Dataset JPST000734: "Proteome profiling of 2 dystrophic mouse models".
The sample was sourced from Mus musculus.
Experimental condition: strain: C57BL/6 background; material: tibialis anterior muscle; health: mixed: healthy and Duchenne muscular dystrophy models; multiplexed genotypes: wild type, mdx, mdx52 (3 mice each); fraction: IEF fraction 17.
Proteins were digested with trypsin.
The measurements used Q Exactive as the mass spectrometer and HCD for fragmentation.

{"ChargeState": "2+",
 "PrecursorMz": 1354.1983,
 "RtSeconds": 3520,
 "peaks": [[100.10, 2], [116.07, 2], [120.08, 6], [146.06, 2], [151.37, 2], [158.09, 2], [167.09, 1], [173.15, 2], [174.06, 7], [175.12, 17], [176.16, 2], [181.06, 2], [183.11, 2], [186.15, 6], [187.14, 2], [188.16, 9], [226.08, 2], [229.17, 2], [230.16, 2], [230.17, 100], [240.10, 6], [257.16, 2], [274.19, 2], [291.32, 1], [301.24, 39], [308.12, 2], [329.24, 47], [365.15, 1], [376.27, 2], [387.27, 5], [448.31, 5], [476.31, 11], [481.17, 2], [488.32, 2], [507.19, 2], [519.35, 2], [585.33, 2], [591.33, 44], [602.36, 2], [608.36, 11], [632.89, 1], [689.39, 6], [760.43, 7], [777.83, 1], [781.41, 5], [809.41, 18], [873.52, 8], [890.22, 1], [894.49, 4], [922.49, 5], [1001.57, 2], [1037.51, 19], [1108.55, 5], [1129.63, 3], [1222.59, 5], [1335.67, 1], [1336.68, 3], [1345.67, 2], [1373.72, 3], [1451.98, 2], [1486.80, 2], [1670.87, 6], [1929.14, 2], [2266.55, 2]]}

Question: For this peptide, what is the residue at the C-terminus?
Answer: The residue is arginine (R).

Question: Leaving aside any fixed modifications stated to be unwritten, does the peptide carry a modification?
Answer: Yes, list a TMT 6/10/11-plex tag on the N-terminus and dioxidation on W4.

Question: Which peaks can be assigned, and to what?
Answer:
- imm F, 120.08
- y(1)-NH3, 158.09
- y(1), 175.12
- tag ion, 230.17
- y(2)-NH3, 257.16
- y(2), 274.19
- a(1), 301.24
- b(1), 329.24
- y(3), 387.27
- a(2), 448.31
- b(2), 476.31
- int(FDW[Dioxidation]), 481.17
- y(4), 488.32
- y(5)-NH3, 585.33
- b(3), 591.33
- y(5), 602.36
- y(6), 689.39
- y(7), 760.43
- a(4), 781.41
- b(4), 809.41
- y(8), 873.52
- a(5), 894.49
- b(5), 922.49
- y(9), 1001.57
- b(6), 1037.51
- b(7), 1108.55
- y(10), 1129.63
- b(8), 1222.59
- b(9), 1335.67
- precursor-NH3++, 1345.67
- y(15), 1670.87

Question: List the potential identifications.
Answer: {"[TMT6plex]-VFDW[Dioxidation]IDANLNEQQIASNTLVR": 0.90}

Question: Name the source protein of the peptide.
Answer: Eukaryotic translation initiation factor 4 gamma 1 (Eif4g1, Q6NZJ6), residues 1460 to 1480.

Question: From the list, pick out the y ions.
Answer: y1, y2, y3, y4, y5, y6, y7, y8, y9, y10 and y15.

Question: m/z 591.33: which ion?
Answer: The signal at m/z 591.33 corresponds to b(3), namely the first 3 residues (VFD), charge 1+.

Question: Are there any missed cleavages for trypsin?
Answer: Zero missed sites.